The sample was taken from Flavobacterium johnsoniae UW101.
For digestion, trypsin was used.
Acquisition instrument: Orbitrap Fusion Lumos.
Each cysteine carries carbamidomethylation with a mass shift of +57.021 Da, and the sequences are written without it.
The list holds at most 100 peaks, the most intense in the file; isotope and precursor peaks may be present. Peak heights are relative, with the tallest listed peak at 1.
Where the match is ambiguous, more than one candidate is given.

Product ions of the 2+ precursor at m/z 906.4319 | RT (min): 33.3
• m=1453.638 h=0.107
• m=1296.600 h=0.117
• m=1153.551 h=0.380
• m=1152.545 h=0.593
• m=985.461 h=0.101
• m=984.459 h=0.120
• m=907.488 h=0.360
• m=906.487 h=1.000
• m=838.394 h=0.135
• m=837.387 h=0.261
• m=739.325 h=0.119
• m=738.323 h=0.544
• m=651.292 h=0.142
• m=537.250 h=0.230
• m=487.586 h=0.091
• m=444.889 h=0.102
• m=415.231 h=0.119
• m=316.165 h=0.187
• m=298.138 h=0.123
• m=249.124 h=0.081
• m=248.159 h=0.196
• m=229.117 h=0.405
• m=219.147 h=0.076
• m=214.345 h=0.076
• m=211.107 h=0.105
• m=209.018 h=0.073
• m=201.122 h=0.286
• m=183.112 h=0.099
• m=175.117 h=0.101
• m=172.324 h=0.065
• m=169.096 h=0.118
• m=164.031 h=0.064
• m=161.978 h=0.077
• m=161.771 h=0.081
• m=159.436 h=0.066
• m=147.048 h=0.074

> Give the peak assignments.
- 169.096: PA internal
- 201.122: a2
- 211.107: b2-H2O
- 229.117: b2
- 248.159: y2
- 316.165: PAF internal
- 415.231: PAFV internal
- 537.250: y5
- 651.292: y6
- 738.323: y7
- 739.325: y7 isotope
- 837.387: y8
- 838.394: y8 isotope
- 984.459: y9
- 985.461: y9 isotope
- 1152.545: y11
- 1153.551: y11 isotope
- 1296.600: y13
- 1453.638: y15-NH3

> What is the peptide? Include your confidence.
LDLSSGSPAFVSNSSDTK
Match confidence: secure

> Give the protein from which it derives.
Hypothetical lipoprotein (Fjoh_1437, A5FJZ7), residues 183 to 200.

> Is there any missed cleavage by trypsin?
None.

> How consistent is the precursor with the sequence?
The error is -5.1 ppm, given a calculated m/z of 906.4365.